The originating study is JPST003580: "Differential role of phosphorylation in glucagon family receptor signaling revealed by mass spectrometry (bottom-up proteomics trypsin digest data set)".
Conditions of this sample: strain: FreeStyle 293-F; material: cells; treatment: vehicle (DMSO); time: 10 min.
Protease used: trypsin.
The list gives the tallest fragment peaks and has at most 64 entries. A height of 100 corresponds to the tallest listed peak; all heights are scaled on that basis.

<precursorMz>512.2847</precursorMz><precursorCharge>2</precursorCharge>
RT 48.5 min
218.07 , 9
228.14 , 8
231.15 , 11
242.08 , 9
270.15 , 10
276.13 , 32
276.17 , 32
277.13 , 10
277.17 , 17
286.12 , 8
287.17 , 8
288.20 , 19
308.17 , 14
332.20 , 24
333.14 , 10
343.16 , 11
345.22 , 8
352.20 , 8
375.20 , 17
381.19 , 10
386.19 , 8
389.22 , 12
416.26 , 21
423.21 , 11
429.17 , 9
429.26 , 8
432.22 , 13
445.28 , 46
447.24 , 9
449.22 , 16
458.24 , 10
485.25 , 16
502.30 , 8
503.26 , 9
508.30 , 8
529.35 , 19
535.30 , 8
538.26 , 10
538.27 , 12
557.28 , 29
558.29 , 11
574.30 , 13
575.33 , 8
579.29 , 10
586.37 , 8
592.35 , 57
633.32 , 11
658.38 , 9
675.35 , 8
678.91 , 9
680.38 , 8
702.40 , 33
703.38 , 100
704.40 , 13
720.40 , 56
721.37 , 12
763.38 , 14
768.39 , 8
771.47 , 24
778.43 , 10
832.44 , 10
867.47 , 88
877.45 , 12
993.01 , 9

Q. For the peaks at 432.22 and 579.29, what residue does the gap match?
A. Gap: 147.07 | Match: phenylalanine (F) | Residue mass: 147.07

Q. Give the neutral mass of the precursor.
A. 1022.555 Da, the result of (m/z minus 1.00728) times 2.

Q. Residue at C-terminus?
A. It is lysine (K).

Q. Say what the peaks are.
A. y3 +NAK 332.20 | y4 +L 445.28 | y5 +F 592.35 | y6 +Q 720.40 | y7 +F 867.47 | b3 +(+57.02)-VFQ 432.22 | b4 +F 579.29 | b7 +LNA 877.45 | y6-NH3 703.38 | b5-NH3 675.35 | a2 276.17 | int(FQ) 276.13 | int(QFL) 389.22 | int(FQF) 423.21 | int(QFLN) 503.26

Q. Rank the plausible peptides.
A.
1) (+57.02)-VFQFLNAK [strong, 85%]

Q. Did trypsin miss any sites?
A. It has none.

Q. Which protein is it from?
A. Large ribosomal subunit protein eL24 (RPL24, P83731), residues 28 to 35.

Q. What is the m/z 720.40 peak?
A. m/z: 720.40 | Ion: y6 | Description: the last 6 residues (QFLNAK), charge 1+